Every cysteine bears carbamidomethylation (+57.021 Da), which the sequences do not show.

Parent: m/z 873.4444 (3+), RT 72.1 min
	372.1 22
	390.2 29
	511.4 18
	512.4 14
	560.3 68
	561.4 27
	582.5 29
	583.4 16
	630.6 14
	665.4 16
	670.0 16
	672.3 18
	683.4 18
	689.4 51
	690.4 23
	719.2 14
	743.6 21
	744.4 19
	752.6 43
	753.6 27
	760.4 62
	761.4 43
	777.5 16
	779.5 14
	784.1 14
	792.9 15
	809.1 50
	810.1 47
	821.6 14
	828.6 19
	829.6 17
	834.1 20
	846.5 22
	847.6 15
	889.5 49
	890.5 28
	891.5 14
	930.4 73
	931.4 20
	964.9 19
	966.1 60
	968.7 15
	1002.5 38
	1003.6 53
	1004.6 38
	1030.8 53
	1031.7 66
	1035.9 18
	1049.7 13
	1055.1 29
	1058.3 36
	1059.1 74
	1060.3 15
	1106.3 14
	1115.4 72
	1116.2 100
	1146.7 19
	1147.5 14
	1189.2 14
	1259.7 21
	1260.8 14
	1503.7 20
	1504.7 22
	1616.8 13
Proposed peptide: LQGVIATYDGQLDELLEAEGIENK 99%
PTMs: none; Molecular formula: C114H184N28O42; Calculated mass: 2617.3123 Da; Explained intensity: 52%; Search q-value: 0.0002; From protein: Flagellar attachment zone protein 1 conserved domain-containing protein (TCDM_00046, V5BXV4); Measured neutral mass: 2617.311 Da; Order not shown by the fragments: L1-Q2, G3-I5, D9-Q11, D13-E14, E22-K24
Peak identities: 390.2 y3; 511.4 b5; 560.3 y5; 561.4 y5 M+1; 582.5 b6; 630.6 b12 2+; 665.4 b7-H2O; 683.4 b7; 689.4 y6; 690.4 y6 M+1; 743.6 b14-H2O 2+; 752.6 b14 2+; 760.4 y7; 809.1 b15 2+; 846.5 b8; 847.6 b8 M+1; 889.5 y8; 890.5 y8 M+1; 930.4 b17 2+; 968.7 y17 2+; 1002.5 y9; 1049.7 b20-H2O 2+; 1058.3 b20 2+; 1106.3 b21-H2O 2+; 1115.4 b21 2+; 1146.7 b11; 1147.5 b11 M+1; 1189.2 y22 2+; 1259.7 b12; 1260.8 b12 M+1; 1503.7 b14; 1504.7 b14 M+1; 1616.8 b15

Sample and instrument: This one is from Trypanosoma cruzi Dm28c. Recorded for this sample: strain: Dm28c; genotype: wild type. Enzyme: trypsin. Data acquired on LTQ Orbitrap XL ETD. Fragment tolerance: 0.5 m/z.